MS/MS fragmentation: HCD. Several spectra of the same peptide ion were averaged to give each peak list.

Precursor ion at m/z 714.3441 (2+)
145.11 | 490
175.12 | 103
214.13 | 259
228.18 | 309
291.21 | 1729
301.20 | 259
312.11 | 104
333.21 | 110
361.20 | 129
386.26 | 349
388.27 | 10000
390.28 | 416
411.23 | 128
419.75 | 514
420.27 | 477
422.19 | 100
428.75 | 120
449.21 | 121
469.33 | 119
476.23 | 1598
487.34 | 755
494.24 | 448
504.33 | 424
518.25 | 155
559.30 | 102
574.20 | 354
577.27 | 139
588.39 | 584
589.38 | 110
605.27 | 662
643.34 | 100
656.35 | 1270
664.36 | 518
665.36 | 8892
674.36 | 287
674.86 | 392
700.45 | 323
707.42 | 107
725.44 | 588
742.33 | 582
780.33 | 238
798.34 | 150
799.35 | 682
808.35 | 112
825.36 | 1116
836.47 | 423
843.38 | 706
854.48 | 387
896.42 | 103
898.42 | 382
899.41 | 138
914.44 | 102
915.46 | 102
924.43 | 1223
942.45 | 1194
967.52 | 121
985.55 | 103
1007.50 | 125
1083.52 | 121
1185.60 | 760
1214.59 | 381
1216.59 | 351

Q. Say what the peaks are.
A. 291.21 is y1 | 388.27 is y2 | 487.34 is y3 | 588.39 is y4 | 725.44 is y5 | 854.48 is y6 | 312.11 is b1 | 574.20 is b3 | 469.33 is y3-H2O | 707.42 is y5-H2O | 836.47 is y6-H2O | 361.20 is b2-H3PO4 | 476.23 is b3-H3PO4 | 605.27 is b4-H3PO4 | 742.33 is b5-H3PO4 | 843.38 is b6-H3PO4 | 422.19 is b6-H3PO4²⁺ | 942.45 is b7-H3PO4 | 665.36 is precursor-H3PO4²⁺ | 145.11 is whole tag | 589.38 is y4 isotope

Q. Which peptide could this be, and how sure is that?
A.
#1 (+144.10)-S(+79.97)FDEHTVPK(+144.10) (secure, 99%)

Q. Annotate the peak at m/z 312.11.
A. m/z 312.11, ion b1, the first residue (S), charge 1+.